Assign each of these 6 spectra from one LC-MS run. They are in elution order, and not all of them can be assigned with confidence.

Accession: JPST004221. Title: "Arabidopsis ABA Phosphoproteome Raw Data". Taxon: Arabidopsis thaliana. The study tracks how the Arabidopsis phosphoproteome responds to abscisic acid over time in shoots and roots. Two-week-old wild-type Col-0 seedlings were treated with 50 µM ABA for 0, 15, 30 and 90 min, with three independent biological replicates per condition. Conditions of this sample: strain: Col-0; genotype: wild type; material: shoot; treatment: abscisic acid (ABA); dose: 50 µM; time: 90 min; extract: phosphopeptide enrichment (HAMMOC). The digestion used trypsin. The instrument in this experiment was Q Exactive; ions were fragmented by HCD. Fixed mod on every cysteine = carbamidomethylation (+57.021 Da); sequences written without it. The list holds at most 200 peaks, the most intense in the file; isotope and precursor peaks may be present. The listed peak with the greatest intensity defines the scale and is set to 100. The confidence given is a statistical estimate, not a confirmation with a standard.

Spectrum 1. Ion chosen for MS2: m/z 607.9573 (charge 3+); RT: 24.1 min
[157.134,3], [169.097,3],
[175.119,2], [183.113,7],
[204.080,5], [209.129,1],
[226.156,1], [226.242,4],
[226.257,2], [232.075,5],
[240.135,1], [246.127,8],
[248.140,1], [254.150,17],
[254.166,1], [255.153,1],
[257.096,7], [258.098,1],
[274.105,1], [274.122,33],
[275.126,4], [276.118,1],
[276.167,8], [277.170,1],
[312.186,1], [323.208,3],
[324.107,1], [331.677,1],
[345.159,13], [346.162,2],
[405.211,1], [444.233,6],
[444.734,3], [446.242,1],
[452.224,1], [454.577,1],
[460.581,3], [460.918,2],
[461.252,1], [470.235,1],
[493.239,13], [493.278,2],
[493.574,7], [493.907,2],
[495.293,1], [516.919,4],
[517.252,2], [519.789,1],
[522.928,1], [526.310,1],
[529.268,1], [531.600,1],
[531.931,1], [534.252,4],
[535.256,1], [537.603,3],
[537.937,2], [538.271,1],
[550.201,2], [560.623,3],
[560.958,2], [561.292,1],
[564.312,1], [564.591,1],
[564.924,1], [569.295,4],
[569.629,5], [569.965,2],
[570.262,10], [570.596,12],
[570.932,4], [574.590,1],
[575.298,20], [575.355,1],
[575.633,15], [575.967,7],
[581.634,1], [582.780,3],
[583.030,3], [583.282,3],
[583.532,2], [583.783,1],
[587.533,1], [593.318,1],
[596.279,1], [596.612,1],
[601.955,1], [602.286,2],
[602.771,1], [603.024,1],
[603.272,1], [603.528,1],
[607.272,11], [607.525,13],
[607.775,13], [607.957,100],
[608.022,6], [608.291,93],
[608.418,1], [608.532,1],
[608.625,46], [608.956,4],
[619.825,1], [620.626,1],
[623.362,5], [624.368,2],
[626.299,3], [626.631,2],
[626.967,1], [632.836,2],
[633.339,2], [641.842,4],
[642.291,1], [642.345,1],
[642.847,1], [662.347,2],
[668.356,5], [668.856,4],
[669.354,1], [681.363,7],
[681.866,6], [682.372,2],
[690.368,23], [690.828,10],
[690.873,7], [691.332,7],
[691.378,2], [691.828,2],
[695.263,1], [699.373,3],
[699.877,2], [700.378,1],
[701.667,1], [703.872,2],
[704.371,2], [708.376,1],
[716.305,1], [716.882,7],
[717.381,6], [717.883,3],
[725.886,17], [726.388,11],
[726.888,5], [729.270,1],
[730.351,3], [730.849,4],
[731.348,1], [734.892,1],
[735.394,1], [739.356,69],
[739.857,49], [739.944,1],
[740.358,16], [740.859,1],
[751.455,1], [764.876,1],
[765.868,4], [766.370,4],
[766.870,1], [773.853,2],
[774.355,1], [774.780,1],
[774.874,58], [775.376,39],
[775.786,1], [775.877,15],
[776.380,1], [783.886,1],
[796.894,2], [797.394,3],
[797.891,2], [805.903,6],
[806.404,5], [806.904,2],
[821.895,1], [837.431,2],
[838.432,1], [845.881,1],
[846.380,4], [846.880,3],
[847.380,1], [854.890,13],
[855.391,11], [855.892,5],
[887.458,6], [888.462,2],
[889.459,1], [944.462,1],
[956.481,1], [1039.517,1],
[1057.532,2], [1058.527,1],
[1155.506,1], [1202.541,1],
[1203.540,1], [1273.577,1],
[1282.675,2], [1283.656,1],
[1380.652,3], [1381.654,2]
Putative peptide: ICAPPKTS[+79.9663]PQKEETR [probable, 90%]; or ICAPPKT[+79.9663]SPQKEETR [unlikely, 10%]
Error: +0.5 ppm
Matched intensity: 78%
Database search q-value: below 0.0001
Order not shown by the fragments: P5-K6, T7-S8, P9-Q10
Peaks accounted for for the leading candidate: int(AP) at 169.097; y1 at 175.119; int(CA-CO) at 204.080; int(PK) at 226.156; int(CA) at 232.075; a2 at 246.127; b2 at 274.122; b2+i at 275.126; y2 at 276.167; y2+i at 277.170; int(PPK) at 323.208; y5²⁺ at 331.677; b3 at 345.159; b3+i at 346.162; y3 at 405.211; y7²⁺ at 444.233; y7²⁺+i at 444.734; y12³⁺ at 493.239; y12³⁺+i at 493.574; y12³⁺+2i at 493.907; y13³⁺ at 516.919; y13³⁺+i at 517.252; y9-H3PO4²⁺ at 529.268; y4 at 534.252; y4+i at 535.256; y14³⁺ at 570.262; y14³⁺+i at 570.596; y14³⁺+2i at 570.932; precursor-H3PO4³⁺ at 575.298; precursor-H3PO4³⁺+i at 575.633; precursor-H3PO4³⁺+2i at 575.967; y10-H3PO4²⁺ at 593.318; precursor-H2O³⁺ at 601.955; precursor-H2O³⁺+i at 602.286; precursor³⁺ at 607.957; precursor³⁺+i at 608.291; precursor³⁺+2i at 608.625; precursor³⁺+3i at 608.956; y11-H3PO4²⁺ at 641.842; y11-H3PO4²⁺+i at 642.345; y11-H3PO4²⁺+2i at 642.847; y5 at 662.347; y12-H3PO4²⁺ at 690.368; y11²⁺ at 690.828; y12-H3PO4²⁺+i at 690.873; y11²⁺+i at 691.332; y12-H3PO4²⁺+2i at 691.378; y11²⁺+2i at 691.828; y13-H3PO4²⁺ at 725.886; y13-H3PO4²⁺+i at 726.388; y13-H3PO4²⁺+2i at 726.888; y12-H2O²⁺ at 730.351; y12-NH3²⁺ at 730.849; y12-NH3²⁺+i at 731.348; y12²⁺ at 739.356; y12²⁺+i at 739.857; y12²⁺+2i at 740.358; y12²⁺+3i at 740.859; y13-H2O²⁺ at 765.868; y13-H2O²⁺+i at 766.370; y13-H2O²⁺+2i at 766.870; b13²⁺ at 773.853; b13²⁺+i at 774.355; y13²⁺ at 774.874; y13²⁺+i at 775.376; y13²⁺+2i at 775.877; y13²⁺+3i at 776.380; y14-H3PO4²⁺ at 805.903; y14-H3PO4²⁺+i at 806.404; y14-H3PO4²⁺+2i at 806.904; b8-H3PO4 at 837.431; b8-H3PO4+i at 838.432; y14-H2O²⁺ at 845.881; y14-NH3²⁺ at 846.380; y14-NH3²⁺+i at 846.880; y14-NH3²⁺+2i at 847.380; y14²⁺ at 854.890; y14²⁺+i at 855.391; y14²⁺+2i at 855.892; y7 at 887.458; y7+i at 888.462; y7+2i at 889.459; y8-H3PO4 at 956.481; y9-H3PO4 at 1057.532; y9-H3PO4+i at 1058.527; y9 at 1155.506; y11-H3PO4 at 1282.675; y11 at 1380.652; y11+i at 1381.654

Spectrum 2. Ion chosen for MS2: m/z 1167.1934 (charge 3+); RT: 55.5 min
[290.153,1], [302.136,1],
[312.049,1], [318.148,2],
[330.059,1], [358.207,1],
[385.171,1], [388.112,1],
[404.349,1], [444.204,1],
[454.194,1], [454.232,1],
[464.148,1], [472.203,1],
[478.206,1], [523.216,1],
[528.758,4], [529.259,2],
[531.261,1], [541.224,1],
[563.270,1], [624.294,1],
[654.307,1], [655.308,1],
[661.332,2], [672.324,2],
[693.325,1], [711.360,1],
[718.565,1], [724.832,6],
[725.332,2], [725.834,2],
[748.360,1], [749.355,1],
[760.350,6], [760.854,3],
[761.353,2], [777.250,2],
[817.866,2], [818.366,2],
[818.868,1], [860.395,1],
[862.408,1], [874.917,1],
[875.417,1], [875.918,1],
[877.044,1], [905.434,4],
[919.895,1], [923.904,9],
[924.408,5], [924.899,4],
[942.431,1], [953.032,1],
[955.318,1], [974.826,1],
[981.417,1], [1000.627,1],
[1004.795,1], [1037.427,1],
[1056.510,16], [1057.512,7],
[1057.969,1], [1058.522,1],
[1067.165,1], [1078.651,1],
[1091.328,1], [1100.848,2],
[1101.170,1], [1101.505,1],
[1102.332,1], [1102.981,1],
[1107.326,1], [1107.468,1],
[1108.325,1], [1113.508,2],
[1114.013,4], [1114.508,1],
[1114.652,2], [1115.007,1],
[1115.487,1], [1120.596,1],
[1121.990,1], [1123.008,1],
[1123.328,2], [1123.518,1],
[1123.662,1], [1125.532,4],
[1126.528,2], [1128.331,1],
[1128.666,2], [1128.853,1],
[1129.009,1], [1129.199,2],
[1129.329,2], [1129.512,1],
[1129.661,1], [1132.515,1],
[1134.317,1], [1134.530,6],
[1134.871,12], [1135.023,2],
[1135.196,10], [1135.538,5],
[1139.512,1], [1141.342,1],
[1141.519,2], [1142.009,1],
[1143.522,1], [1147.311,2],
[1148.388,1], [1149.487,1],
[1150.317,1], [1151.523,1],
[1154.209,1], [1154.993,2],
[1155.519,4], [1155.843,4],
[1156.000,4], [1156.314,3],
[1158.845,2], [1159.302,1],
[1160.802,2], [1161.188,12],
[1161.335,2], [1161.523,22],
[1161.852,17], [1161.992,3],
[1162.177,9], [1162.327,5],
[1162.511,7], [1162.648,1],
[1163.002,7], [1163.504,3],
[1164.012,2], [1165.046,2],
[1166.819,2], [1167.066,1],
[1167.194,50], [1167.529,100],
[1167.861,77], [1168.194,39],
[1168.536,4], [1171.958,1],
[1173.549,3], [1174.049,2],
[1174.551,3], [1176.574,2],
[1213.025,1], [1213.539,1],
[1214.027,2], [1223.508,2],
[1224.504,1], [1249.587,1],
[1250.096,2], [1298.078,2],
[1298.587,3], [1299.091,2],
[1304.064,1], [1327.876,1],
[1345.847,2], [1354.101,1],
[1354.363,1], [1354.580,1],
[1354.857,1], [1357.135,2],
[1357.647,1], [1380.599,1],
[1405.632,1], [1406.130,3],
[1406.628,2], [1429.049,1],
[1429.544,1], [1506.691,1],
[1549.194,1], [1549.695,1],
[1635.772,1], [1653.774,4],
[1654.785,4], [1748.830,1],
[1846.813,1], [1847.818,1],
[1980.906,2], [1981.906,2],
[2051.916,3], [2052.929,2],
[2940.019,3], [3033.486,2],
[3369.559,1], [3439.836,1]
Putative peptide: EATTSSLSQGLTPHQDPDDAPKS[+79.9663]PPNSPNSSTR [probable, 90%]
Error: +1.4 ppm
Matched intensity: 74%
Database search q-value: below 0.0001
Source protein: Protein LIKE COV 2 (LCV2, Q9C8C1)
Order not shown by the fragments: E1-T3, S5-L7, S8-Q9, G10-L11, P13-Q15, P17-D18, P21-K22, P28-R33
Peaks accounted for: b3 at 302.136; b4-H2O at 385.171; b5-H2O at 472.203; int(PHQD) at 478.206; y10²⁺ at 528.758; y10²⁺+i at 529.259; y11-H3PO4²⁺ at 563.270; y6 at 661.332; b7-H2O at 672.324; y14-H3PO4²⁺ at 711.360; y13²⁺ at 724.832; y13²⁺+i at 725.332; y13²⁺+2i at 725.834; y7 at 748.360; y14²⁺ at 760.350; y14²⁺+i at 760.854; y14²⁺+2i at 761.353; y15²⁺ at 817.866; y15²⁺+i at 818.366; y15²⁺+2i at 818.868; y8 at 862.408; y17-H3PO4²⁺ at 874.917; y17-H3PO4²⁺+i at 875.417; y17-H3PO4²⁺+2i at 875.918; b9 at 905.434; y17²⁺ at 923.904; y17²⁺+i at 924.408; y9-NH3 at 942.431; y18²⁺ at 981.417; y10 at 1056.510; y10+i at 1057.512; y10+2i at 1058.522; y21-H3PO4²⁺ at 1113.508; y21-H3PO4²⁺+i at 1114.013; y21-H3PO4²⁺+2i at 1114.508; y21-H3PO4²⁺+3i at 1115.007; y11-H3PO4 at 1125.532; y11-H3PO4+i at 1126.528; precursor-H3PO4³⁺ at 1134.530; precursor-H3PO4³⁺+i at 1134.871; precursor-H3PO4³⁺+2i at 1135.196; precursor-H3PO4³⁺+3i at 1135.538; precursor-H2O³⁺ at 1161.188; precursor-H2O³⁺+i at 1161.523; precursor-H2O³⁺+2i at 1161.852; precursor-H2O³⁺+3i at 1162.177; precursor³⁺ at 1167.194; precursor³⁺+i at 1167.529; precursor³⁺+2i at 1167.861; precursor³⁺+3i at 1168.194; b23-H3PO4²⁺ at 1173.549; b23-H3PO4²⁺+i at 1174.049; b23-H3PO4²⁺+2i at 1174.551; b12 at 1176.574; y22²⁺ at 1213.025; y11 at 1223.508; y11+i at 1224.504; y24²⁺ at 1298.078; y24²⁺+i at 1298.587; y24²⁺+2i at 1299.091; y26²⁺ at 1405.632; y26²⁺+i at 1406.130; y26²⁺+2i at 1406.628; y29²⁺ at 1549.194; y29²⁺+i at 1549.695; b16-H2O at 1635.772; b16 at 1653.774; b16+i at 1654.785; y17-H3PO4 at 1748.830; y17 at 1846.813; y17+i at 1847.818; b20 at 2051.916; b20+i at 2052.929

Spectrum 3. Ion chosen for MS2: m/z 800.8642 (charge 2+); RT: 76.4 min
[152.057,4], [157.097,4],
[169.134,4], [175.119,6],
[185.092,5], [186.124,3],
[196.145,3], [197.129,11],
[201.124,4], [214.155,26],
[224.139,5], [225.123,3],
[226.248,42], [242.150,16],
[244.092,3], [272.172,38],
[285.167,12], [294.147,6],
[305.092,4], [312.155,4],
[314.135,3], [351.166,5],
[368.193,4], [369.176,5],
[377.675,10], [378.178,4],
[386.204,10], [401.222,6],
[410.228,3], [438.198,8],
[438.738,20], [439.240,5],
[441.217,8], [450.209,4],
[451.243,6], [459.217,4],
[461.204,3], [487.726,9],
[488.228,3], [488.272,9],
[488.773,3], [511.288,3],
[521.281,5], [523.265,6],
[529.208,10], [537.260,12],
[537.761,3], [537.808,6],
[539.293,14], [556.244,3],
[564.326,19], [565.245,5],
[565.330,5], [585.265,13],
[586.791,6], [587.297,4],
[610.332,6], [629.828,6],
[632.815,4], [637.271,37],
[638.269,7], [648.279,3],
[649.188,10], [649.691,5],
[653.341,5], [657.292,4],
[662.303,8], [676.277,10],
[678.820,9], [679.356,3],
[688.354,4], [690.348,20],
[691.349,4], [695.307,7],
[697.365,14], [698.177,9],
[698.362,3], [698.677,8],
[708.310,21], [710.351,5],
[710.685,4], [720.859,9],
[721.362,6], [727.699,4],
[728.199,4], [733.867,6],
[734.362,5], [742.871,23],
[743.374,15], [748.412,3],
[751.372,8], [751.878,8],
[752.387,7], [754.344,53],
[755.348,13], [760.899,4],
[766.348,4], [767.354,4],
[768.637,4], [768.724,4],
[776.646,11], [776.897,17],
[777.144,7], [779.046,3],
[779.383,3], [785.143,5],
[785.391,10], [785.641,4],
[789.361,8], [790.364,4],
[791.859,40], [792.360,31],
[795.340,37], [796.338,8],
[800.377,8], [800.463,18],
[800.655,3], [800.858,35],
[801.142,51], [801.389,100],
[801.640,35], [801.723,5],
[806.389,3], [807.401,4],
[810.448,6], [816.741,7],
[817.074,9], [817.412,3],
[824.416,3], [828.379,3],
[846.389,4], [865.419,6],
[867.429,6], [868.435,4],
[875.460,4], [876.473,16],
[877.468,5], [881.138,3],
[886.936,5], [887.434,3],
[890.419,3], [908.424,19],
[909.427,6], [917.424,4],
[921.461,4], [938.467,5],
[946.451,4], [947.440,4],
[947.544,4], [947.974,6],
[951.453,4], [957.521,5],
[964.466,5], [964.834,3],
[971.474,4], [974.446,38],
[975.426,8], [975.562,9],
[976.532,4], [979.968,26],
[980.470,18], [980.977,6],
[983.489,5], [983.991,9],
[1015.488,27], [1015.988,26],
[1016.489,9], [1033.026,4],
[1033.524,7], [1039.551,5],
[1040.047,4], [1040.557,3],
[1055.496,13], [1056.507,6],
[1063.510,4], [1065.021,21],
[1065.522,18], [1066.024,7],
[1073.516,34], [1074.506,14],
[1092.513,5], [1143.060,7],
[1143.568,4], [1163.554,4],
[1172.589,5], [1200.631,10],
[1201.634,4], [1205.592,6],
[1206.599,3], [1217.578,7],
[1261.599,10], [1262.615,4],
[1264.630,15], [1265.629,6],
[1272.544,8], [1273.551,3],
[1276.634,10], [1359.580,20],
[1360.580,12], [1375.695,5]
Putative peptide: QLSGCFLSAPTS[+79.9663]PR [probable, 95%]
Error: +1.4 ppm
Matched intensity: 25%
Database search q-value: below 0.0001
Order not shown by the fragments: Q1-L2, P10-S12
Peaks accounted for: y1 at 175.119; a2 at 214.155; b2-H2O at 224.139; b2-NH3 at 225.123; b2 at 242.150; y2 at 272.172; int(SGC) at 305.092; b3-NH3 at 312.155; b4-H2O at 368.193; b4-NH3 at 369.176; b4 at 386.204; b5-NH3 at 529.208; y5-H3PO4 at 539.293; y6-H3PO4 at 610.332; y5 at 637.271; y5+i at 638.269; b6-NH3 at 676.277; y7-H3PO4 at 697.365; y7-H3PO4+i at 698.362; y6 at 708.310; b7-NH3 at 789.361; b7-NH3+i at 790.364; precursor-H2O²⁺ at 791.859; precursor-H2O²⁺+i at 792.360; y7 at 795.340; y7+i at 796.338; b7 at 806.389; y8-H3PO4 at 810.448; y8-H2O at 890.419; y8 at 908.424; y8+i at 909.427; b9-H2O at 946.451; y9-H3PO4 at 957.521; b9 at 964.466; y9 at 1055.496; y9+i at 1056.507; y12-H3PO4 at 1261.599; y11 at 1272.544; y11+i at 1273.551; y12 at 1359.580; y12+i at 1360.580

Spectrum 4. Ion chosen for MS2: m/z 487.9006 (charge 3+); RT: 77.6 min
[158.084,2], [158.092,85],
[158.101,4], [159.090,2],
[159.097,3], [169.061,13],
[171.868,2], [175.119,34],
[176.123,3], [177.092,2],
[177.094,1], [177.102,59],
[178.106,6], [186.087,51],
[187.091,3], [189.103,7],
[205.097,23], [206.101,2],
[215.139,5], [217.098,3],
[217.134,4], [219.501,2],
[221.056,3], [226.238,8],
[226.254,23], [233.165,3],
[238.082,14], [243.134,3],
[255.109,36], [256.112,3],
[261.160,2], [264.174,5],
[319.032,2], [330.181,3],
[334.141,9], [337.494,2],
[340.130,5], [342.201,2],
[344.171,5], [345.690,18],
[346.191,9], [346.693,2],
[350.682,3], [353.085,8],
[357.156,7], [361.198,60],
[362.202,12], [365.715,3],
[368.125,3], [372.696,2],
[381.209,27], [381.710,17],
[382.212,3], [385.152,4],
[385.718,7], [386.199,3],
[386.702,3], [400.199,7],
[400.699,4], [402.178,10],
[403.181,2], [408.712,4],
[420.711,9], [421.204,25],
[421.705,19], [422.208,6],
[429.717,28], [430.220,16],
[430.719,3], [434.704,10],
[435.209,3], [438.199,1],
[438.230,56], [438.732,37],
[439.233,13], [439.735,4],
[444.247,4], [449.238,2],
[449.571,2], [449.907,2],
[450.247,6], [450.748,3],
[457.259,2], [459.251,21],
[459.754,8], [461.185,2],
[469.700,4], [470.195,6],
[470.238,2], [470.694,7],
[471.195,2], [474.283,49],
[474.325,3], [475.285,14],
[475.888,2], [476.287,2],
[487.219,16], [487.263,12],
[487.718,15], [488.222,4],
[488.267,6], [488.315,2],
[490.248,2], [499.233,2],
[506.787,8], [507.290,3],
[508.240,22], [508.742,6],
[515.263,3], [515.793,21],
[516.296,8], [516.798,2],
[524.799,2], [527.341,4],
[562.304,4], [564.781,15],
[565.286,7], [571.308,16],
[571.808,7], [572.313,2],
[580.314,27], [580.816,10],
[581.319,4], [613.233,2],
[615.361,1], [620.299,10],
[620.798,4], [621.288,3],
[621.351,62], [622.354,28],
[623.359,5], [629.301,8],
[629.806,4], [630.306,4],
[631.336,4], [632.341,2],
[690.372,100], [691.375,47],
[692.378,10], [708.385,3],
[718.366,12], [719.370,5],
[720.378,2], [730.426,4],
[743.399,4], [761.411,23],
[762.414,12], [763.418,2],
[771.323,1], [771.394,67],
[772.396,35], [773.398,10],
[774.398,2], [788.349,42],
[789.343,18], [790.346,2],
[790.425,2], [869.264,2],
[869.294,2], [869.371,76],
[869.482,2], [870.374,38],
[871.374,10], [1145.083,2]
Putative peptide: GFELFSSS[+79.9663]PVRR [possible, 60%]; or GFELFSS[+79.9663]SPVRR [unlikely, 35%]; or GFELFS[+79.9663]SSPVRR [unlikely, 5%]
Peaks accounted for for the leading candidate: y1-NH3 at 158.092; y1-NH3+i at 159.097; y1 at 175.119; y1+i at 176.123; a2 at 177.102; a2+i at 178.106; b2 at 205.097; b2+i at 206.101; y4²⁺ at 264.174; b3 at 334.141; y6-H3PO4²⁺ at 342.201; y7-H3PO4²⁺ at 385.718; y7²⁺ at 434.704; y7²⁺+i at 435.209; y8-H3PO4²⁺ at 459.251; y8-H3PO4²⁺+i at 459.754; y8-H2O²⁺ at 499.233; y8²⁺ at 508.240; y8²⁺+i at 508.742; y9-H3PO4²⁺ at 515.793; y9-H3PO4²⁺+i at 516.296; y9-H3PO4²⁺+2i at 516.798; y4 at 527.341; y9²⁺ at 564.781; y9²⁺+i at 565.286; y10-H3PO4²⁺ at 580.314; y10-H3PO4²⁺+i at 580.816; y10-H3PO4²⁺+2i at 581.319; y10-H2O²⁺ at 620.299; y10-H2O²⁺+i at 620.798; y10²⁺ at 629.301; y10²⁺+i at 629.806; y10²⁺+2i at 630.306

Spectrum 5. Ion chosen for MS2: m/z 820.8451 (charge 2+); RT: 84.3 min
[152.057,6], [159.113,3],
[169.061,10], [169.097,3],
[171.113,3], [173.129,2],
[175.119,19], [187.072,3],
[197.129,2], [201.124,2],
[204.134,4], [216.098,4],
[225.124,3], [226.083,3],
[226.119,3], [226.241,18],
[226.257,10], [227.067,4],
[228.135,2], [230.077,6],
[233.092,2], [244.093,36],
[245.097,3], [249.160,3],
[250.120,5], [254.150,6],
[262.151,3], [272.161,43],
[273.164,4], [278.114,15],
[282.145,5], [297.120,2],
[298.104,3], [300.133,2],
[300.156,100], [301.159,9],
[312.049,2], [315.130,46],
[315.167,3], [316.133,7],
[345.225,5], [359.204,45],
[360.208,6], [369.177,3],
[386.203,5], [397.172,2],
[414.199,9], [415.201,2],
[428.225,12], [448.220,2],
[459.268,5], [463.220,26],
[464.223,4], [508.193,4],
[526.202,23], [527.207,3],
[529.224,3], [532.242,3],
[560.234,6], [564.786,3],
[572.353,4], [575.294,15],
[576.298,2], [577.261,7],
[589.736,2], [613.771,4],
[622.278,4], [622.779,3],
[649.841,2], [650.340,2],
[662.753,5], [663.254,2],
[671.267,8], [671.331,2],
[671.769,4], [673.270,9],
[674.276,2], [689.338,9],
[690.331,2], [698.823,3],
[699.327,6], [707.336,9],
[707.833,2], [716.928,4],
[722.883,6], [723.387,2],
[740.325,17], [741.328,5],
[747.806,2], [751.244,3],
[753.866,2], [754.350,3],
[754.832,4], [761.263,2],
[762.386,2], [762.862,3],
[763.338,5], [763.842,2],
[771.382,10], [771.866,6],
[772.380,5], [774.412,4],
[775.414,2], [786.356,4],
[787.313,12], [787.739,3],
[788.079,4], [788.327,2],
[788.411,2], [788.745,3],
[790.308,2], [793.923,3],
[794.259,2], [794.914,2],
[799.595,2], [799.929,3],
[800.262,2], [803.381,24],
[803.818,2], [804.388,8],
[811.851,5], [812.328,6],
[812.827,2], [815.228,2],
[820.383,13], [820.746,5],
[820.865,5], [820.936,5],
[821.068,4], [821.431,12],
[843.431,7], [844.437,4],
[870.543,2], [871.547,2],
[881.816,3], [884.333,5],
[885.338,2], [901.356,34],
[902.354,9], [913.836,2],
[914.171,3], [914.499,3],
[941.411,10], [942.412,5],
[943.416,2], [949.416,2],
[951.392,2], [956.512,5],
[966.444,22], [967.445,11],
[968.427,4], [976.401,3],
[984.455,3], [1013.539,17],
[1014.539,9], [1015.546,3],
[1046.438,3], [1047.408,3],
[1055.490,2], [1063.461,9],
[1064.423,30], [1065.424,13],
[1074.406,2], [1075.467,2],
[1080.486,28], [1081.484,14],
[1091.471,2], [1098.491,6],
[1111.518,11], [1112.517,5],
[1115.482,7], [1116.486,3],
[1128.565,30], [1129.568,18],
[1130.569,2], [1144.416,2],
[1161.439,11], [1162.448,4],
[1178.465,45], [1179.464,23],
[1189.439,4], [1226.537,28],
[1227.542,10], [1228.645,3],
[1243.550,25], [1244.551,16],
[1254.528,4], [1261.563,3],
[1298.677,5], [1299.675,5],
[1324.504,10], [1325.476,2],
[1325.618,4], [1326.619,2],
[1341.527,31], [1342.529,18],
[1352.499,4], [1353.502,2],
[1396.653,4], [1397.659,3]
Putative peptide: [+42.0106]-SGLYNYNNFS[+79.9663]PSR [confident, 99%]
Error: +5.4 ppm
Matched intensity: 56%
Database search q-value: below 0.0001
Source protein: KH domain-containing protein At3g08620 (At3g08620, Q8GYR4)
Order not shown by the fragments: S1-G2
Peaks accounted for: b2-H2O at 169.061; int(GL) at 171.113; y1 at 175.119; b2 at 187.072; int(YN-CO) at 250.120; y2 at 262.151; a3 at 272.161; a3+i at 273.164; int(YN) at 278.114; b3-H2O at 282.145; b3 at 300.156; b3+i at 301.159; y3 at 359.204; y3+i at 360.208; y4-H3PO4 at 428.225; int(GLYN) at 448.220; b4 at 463.220; b4+i at 464.223; y4-H2O at 508.193; y4 at 526.202; y4+i at 527.207; b5-NH3 at 560.234; y5-H3PO4 at 575.294; y5-H3PO4+i at 576.298; b5 at 577.261; y9²⁺ at 589.736; y10-H3PO4²⁺ at 622.278; y10-H3PO4²⁺+i at 622.779; y10-NH3²⁺ at 662.753; y10-NH3²⁺+i at 663.254; y10²⁺ at 671.267; y10²⁺+i at 671.769; y5 at 673.270; y5+i at 674.276; y6-H3PO4 at 689.338; y12-H3PO4²⁺ at 707.336; y12-H3PO4²⁺+i at 707.833; b6 at 740.325; b6+i at 741.328; y12-NH3²⁺ at 747.806; y6 at 787.313; y7-H3PO4 at 803.381; y7-H3PO4+i at 804.388; precursor-NH3²⁺ at 812.328; precursor-NH3²⁺+i at 812.827; y7-NH3 at 884.333; y7-NH3+i at 885.338; y7 at 901.356; y7+i at 902.354; b8-NH3 at 951.392; y8-H3PO4 at 966.444; y8-H3PO4+i at 967.445; y8 at 1064.423; y8+i at 1065.424; y9-H3PO4 at 1080.486; y9-H3PO4+i at 1081.484; b9 at 1115.482; b9+i at 1116.486; y9-NH3 at 1161.439; y9-NH3+i at 1162.448; y9 at 1178.465; y9+i at 1179.464; y10-H3PO4 at 1243.550; y10-H3PO4+i at 1244.551; y10-NH3 at 1324.504; y10 at 1341.527; y10+i at 1342.529

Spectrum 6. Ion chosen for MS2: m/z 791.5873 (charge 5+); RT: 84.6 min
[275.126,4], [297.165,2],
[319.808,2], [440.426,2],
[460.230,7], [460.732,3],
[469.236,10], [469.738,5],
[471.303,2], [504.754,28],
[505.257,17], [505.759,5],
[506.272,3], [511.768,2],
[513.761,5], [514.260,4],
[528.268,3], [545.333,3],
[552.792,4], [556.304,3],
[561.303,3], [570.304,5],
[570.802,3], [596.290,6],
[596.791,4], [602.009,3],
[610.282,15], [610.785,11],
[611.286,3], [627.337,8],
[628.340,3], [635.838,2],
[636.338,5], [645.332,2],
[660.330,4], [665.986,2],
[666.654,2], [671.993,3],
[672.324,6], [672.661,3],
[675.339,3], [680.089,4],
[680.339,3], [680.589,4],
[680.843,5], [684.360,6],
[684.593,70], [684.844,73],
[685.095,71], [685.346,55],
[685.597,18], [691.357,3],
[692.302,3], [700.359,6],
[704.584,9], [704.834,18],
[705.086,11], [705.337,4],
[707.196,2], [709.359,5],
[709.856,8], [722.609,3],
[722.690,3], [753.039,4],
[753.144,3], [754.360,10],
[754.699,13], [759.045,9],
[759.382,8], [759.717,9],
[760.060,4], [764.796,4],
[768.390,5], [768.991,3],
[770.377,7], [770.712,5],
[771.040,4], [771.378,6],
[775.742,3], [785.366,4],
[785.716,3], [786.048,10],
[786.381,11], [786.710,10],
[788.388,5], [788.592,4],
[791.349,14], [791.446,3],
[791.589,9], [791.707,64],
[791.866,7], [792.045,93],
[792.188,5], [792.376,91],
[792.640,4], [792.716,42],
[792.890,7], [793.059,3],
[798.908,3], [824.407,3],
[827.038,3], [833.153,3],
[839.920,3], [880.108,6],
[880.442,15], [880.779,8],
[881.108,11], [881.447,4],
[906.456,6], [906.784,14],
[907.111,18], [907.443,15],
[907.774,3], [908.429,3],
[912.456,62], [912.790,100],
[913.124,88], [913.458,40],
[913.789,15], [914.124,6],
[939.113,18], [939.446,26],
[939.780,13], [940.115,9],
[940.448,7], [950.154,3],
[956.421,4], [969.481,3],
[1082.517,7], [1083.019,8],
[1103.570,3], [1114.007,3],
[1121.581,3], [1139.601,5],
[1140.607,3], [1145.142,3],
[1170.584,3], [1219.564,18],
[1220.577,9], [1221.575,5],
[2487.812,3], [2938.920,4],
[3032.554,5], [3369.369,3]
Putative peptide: HHGPVVGPSS[+79.9663]ALPPAITSAERPSGGDEARPSGWSSGIPR [possible, 45%]; or HHGPVVGPS[+79.9663]SALPPAITSAERPSGGDEARPSGWSSGIPR [possible, 40%]
Peaks accounted for for the leading candidate: b2 at 275.126; b10-H3PO4²⁺ at 469.236; b10-H3PO4²⁺+i at 469.738; b11-H3PO4²⁺ at 504.754; b11-H3PO4²⁺+i at 505.257; b11-H3PO4²⁺+2i at 505.759; b5 at 528.268; b12-H3PO4²⁺ at 561.303; b12²⁺ at 610.282; b12²⁺+i at 610.785; b12²⁺+2i at 611.286; b6 at 627.337; b6+i at 628.340; y12²⁺ at 635.838; b7 at 684.360; y13-H2O²⁺ at 691.357; y13²⁺ at 700.359; precursor⁵⁺ at 791.589; y26³⁺ at 880.108; y26³⁺+i at 880.442; y26³⁺+2i at 880.779; y26³⁺+3i at 881.108; y27³⁺ at 912.456; y27³⁺+i at 912.790; y27³⁺+2i at 913.124; y27³⁺+3i at 913.458; y28³⁺ at 950.154; b12-H3PO4 at 1121.581; b12 at 1219.564; b12+i at 1220.577; b12+2i at 1221.575